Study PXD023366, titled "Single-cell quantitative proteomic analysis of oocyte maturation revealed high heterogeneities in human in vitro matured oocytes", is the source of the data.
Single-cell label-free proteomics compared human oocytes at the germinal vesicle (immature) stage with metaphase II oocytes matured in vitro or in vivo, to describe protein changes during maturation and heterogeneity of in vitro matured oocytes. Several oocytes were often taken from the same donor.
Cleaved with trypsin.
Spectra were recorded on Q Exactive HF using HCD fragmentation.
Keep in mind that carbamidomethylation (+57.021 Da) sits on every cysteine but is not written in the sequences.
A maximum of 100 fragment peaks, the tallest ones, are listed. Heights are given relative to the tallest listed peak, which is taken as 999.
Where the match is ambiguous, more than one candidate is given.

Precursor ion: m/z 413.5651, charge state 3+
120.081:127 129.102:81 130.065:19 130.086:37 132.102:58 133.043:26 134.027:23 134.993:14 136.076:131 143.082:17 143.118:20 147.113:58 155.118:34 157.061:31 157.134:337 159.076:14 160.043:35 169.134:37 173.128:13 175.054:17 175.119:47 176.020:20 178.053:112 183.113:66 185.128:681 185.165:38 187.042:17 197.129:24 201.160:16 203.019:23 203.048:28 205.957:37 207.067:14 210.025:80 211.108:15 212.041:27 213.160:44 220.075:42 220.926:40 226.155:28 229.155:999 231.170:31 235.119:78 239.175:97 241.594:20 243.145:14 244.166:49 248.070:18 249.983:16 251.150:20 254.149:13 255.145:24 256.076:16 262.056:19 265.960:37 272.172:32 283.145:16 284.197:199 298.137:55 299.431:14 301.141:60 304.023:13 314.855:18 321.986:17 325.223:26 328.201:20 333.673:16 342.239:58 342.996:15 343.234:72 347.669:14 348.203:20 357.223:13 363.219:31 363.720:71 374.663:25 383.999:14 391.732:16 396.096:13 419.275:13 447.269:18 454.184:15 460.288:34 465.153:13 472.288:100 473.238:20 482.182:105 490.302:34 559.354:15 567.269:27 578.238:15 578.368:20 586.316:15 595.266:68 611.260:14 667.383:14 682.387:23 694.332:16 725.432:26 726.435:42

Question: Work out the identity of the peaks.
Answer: 147.113 is y1, 343.234 is y3, 490.302 is y4, 243.145 is b2, 473.238 is b4, 586.316 is b5, 129.102 is y1-H2O, 130.086 is y1-NH3, 229.155 is y2-NH3, 325.223 is y3-H2O, 472.288 is y4-H2O, 120.081 is F immonium, 136.076 is Y immonium

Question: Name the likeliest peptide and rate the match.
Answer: {"NKTELYFPVK": 0.95}

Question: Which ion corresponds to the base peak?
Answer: m/z 229.155 represents y2-NH3, namely the last 2 residues (VK), charge 1+ after loss of ammonia.

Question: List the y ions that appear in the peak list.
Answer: y1, y3 and y4.

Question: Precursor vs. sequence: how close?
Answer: Calculated m/z: 413.5642; error: +2.3 ppm.